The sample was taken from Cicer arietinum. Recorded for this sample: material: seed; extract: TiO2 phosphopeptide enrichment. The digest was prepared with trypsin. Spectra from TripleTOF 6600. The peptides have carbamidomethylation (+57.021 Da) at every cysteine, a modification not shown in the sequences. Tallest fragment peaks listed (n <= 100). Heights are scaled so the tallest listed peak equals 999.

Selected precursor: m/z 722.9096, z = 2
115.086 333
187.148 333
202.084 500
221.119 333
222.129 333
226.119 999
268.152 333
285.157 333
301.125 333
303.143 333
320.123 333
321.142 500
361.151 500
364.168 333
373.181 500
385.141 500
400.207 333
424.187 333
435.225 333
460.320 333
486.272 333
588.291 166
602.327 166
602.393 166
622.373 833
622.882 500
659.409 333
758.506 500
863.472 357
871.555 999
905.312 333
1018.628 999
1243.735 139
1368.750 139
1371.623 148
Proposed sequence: SNPQFLVGAASLLK
Conf.: very likely, 90%
Modifications: none
Monoisotopic mass: 1443.8086 Da
Matched intensity: 32%
Bonds covered: 6 of 13
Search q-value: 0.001
From protein: Vicilin-like seed storage protein At2g28490 (LOC101502994, A0A1S2YKD9)
Position in protein: 393-406
Fragment ions: y4 (460.32) | y6 (602.39) | y7 (659.41) | y9 (871.56) | y10 (1018.63) | y12 (1243.74) | y12^2 (622.37) | b2 (202.08) | PQFL internal (486.27)